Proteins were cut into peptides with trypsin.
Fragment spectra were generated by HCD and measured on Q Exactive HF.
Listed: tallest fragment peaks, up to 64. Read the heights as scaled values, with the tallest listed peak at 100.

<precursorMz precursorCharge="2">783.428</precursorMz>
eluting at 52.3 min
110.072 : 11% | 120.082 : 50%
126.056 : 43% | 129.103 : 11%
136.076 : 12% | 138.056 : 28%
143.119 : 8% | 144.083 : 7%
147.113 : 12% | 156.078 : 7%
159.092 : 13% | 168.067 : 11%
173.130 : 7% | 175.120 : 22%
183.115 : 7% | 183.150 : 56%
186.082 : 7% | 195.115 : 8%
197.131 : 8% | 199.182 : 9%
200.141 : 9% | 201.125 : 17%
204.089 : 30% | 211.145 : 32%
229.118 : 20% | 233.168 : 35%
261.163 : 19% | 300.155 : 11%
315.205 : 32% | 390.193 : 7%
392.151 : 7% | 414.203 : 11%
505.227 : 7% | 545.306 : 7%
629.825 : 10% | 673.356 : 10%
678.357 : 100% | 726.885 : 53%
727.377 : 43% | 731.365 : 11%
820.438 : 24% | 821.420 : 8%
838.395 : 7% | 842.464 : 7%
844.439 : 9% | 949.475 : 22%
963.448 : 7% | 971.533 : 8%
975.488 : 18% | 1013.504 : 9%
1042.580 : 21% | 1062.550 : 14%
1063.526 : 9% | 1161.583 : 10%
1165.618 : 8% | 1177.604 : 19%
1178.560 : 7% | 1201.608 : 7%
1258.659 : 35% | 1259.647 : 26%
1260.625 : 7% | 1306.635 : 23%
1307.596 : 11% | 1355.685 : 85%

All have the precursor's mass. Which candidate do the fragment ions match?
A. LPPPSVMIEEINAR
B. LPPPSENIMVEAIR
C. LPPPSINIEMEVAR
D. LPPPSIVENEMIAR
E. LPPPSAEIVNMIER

A; LPPPSVMIEEINAR. The b and y ion matches total 11 for A, 8 for B, 8 for C, 8 for D and 8 for E.

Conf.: 99%
Matched peaks: 175.120 -> y1, 731.365 -> y6, 844.439 -> y7, 975.488 -> y8, 1161.583 -> y10, 1258.659 -> y11, 629.825 -> y11++, 1355.685 -> y12, 678.357 -> y12++, 726.885 -> y13++, 211.145 -> b2, 183.150 -> a2